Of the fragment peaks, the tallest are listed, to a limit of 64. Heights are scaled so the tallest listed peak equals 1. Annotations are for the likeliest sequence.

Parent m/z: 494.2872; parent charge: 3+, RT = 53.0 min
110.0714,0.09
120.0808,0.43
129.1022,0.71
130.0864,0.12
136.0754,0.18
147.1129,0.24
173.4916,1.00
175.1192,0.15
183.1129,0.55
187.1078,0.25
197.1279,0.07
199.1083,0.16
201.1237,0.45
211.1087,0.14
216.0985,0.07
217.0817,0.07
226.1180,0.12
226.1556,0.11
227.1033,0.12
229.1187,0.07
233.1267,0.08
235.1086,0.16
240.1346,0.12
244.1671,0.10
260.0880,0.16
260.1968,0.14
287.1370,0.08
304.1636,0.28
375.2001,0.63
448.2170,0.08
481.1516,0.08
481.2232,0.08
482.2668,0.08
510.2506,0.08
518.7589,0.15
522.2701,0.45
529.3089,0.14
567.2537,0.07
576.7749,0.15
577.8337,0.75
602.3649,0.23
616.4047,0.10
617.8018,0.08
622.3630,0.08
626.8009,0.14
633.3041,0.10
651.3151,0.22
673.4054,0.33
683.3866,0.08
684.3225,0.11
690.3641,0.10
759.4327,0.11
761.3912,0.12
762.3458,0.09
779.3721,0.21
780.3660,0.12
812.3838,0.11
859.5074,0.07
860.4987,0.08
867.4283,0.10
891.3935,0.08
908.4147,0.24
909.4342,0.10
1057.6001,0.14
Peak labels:
y1 +R: 175.1192
y5: 602.3649
y6 +A: 673.4054
y7 +K[Carboxymethyl]: 859.5074
y9 +PT: 1057.6001
y9++: 529.3089
y10++ +P: 577.8337
b2 +KP: 226.1556
b6: 622.3630
Likeliest peptide: KPTPPTK[Carboxymethyl]ASNLLR
Chance of being right: 0.75
Not ruled out: -

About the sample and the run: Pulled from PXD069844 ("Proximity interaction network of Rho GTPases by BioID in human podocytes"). Sample organism: Homo sapiens. Conditions of this sample: material: immortalized podocytes, streptavidin pulldown; treatment: BioID bait Rac1; genotype: nucleotide-free mutant. Cleavage enzyme: trypsin. Instrument = Orbitrap Fusion.